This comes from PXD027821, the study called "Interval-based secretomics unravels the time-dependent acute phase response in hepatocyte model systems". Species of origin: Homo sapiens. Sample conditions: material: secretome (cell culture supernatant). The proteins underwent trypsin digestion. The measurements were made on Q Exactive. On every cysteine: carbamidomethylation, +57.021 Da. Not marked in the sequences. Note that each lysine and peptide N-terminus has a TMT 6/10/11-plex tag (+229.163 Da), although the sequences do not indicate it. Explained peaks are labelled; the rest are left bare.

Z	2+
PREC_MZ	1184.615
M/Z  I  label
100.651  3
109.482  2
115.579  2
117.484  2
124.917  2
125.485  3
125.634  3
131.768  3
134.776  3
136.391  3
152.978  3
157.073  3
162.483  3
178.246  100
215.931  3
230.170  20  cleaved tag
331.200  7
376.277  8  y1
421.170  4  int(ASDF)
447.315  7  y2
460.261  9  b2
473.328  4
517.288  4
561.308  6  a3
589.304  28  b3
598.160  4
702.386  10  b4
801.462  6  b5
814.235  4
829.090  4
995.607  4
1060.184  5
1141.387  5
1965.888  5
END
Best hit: TEEIVQQNGASDFSWAK (fairly confident, 90%)
Matched intensity: 35% | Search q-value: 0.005 | From protein: Probable D-lactate dehydrogenase, mitochondrial (LDHD, Q86WU2) | Protein's organism: Homo sapiens | Precursor neutral mass: 2367.215 Da